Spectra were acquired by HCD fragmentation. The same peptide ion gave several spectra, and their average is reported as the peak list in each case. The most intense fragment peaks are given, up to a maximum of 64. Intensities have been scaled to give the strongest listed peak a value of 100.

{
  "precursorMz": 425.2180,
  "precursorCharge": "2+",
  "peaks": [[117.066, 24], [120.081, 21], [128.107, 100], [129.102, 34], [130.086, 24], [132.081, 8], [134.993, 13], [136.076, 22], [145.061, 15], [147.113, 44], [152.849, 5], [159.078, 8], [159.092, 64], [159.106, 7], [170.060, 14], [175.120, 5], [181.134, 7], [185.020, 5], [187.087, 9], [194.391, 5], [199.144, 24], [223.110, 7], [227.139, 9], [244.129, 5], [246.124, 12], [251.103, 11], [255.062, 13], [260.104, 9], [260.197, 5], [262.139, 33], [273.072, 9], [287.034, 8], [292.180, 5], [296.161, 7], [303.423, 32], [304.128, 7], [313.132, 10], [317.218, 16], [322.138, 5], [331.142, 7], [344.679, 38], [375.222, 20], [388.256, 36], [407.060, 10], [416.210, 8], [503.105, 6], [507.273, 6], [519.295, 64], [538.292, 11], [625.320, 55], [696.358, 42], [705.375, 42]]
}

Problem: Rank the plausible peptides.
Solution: GSWMAGLK - 99%

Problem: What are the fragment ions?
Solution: a2 = 117.066; y1-H2O = 129.102; y1-NH3 = 130.086; b2 = 145.061; y1 = 147.113; immonium W = 159.092; MAG internal = 260.104; y2 = 260.197; b3-H2O = 313.132; y3 = 317.218; b3 = 331.142; y6-NH3++ = 344.679; y4 = 388.256; p-H2O++ = 416.210; y5 = 519.295; y6 = 705.375

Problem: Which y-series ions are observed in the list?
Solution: y1, y2, y3, y4, y5 and y6.